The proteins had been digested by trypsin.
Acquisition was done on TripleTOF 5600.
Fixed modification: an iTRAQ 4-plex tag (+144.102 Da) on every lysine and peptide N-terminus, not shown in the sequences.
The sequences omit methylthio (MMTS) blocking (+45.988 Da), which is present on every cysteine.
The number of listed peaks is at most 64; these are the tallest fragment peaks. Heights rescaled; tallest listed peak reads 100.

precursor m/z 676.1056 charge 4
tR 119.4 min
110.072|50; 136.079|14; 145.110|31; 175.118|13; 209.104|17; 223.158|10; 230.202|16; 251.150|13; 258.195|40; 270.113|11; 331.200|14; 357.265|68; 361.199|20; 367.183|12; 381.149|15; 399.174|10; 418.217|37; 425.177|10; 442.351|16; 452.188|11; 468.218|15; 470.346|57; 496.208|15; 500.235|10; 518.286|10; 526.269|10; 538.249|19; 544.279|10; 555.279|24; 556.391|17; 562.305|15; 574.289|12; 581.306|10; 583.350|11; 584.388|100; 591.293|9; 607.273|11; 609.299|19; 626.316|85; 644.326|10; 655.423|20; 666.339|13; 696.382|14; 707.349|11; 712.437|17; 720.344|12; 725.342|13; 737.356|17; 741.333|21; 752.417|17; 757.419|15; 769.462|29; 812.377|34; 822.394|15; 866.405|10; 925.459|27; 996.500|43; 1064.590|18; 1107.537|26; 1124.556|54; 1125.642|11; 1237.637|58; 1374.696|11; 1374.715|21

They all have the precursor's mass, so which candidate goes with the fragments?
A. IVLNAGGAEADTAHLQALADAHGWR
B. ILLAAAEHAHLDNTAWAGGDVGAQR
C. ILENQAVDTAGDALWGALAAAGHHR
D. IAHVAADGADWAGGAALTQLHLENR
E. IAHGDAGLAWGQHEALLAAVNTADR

The answer is A, IVLNAGGAEADTAHLQALADAHGWR.

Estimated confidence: very strong, 99%
Matched peaks:
- y1, 175.118
- y2, 361.199
- y3, 418.217
- y4, 555.279
- y5, 626.316
- y6, 741.333
- y7, 812.377
- y8, 925.459
- y9, 996.500
- y10, 1124.556
- y11, 1237.637
- y12, 1374.696
- b1, 258.195
- b2, 357.265
- b3, 470.346
- b4, 584.388
- b5, 655.423
- b6, 712.437
- b7, 769.462
- y4-NH3, 538.249
- y5-NH3, 609.299
- y10-NH3, 1107.537
- y15-H2O++, 822.394
- a1, 230.202
- a3, 442.351
- a4, 556.391
- AH internal, 209.104
- HL internal, 251.150
- DAHG internal, 381.149
- DTAH internal, 425.177
- Imm-H, 110.072
- whole tag, 145.110